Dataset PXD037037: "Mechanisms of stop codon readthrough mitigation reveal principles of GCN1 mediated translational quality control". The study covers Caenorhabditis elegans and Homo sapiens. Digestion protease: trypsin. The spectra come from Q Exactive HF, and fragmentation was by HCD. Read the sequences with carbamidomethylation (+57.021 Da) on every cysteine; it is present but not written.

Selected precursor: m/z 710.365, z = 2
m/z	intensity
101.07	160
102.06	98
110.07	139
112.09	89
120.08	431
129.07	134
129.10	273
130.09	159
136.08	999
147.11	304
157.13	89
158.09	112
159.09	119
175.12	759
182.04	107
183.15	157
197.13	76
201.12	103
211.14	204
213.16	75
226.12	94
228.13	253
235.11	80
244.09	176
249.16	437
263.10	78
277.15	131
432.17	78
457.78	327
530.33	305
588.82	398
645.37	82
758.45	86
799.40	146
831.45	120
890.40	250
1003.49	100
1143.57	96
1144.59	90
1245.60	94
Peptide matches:
1. LYSSAVYQDFVK (0.90)
Elemental formula: C67H98N14O20
Backbone bonds with an ion: 3 of 11
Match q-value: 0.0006
Protein: Putative ATP-dependent RNA helicase rha-2 (rha-2, P34305)
Residues: 670-681
Organism: Caenorhabditis elegans
Explained peaks: 101.07 is imm(Q), 120.08 is imm(F), 129.10 is y(1)-H2O, 130.09 is y(1)-NH3, 136.08 is imm(Y), 147.11 is y(1), 249.16 is a(2), 277.15 is b(2), 799.40 is y(6), 1143.57 is y(10)